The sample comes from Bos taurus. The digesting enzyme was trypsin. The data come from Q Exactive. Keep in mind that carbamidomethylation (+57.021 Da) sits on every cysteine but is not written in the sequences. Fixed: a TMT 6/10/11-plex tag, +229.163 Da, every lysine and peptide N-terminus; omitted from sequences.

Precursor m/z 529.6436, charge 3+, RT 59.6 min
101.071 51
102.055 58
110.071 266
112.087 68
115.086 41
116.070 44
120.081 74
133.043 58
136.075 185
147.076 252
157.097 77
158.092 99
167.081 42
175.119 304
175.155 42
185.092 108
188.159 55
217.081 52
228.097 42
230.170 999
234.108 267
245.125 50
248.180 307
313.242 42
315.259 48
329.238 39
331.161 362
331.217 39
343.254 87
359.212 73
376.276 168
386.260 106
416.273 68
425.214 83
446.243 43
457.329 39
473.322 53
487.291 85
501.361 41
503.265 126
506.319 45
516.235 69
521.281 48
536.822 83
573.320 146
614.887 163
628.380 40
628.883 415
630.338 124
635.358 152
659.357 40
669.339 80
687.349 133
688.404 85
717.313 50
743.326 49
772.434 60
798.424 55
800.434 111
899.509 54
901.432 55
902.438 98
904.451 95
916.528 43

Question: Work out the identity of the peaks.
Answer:
147.08,y(1)
234.11,y(2)
331.16,y(3)
359.21,b(1)
446.24,b(2)
503.27,b(3)
687.35,b(5)
800.43,b(6)
899.51,b(7)
628.88,b(8) 2+
217.08,y(2)-NH3
669.34,b(5)-H2O
331.22,a(1)
659.36,a(5)
772.43,a(6)
101.07,immonium Q
102.06,immonium E
230.17,tag ion

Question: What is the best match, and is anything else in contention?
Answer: ESGPSLVKPSQ - 0.99

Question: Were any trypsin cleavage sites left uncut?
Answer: No.